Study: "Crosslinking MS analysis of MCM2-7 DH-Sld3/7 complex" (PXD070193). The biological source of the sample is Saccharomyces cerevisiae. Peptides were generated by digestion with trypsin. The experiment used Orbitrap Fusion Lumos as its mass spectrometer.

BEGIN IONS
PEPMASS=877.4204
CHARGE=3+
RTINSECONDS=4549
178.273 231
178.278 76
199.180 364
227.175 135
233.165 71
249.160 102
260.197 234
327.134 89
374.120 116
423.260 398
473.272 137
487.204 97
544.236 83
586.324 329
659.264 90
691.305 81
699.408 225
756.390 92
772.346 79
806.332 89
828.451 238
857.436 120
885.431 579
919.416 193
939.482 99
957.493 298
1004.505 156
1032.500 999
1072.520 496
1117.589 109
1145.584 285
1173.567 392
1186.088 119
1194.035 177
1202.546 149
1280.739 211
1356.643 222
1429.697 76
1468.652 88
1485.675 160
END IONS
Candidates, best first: {"ILDEREEFINN[Ammonia-loss]TTDEELYYIK": "very low", "ILDEREEFIN[Ammonia-loss]NTTDEELYYIK": "very low"}
Ion assignments, taking the likeliest candidate:
260.197 y2
423.260 y3
586.324 y4
699.408 y5
828.451 y6
957.493 y7
1072.520 y8
1173.567 y9
1485.675 y12
1202.546 y19^2
227.175 b2
756.390 b6
885.431 b7
1032.500 b8
1145.584 b9
1356.643 b11
939.482 y7-H2O
1468.652 y12-NH3
1194.035 y19-NH3^2
199.180 a2
857.436 a7
1004.505 a8
1117.589 a9
327.134 internal-YY
374.120 internal-DEE
487.204 internal-DEEL
544.236 internal-EREE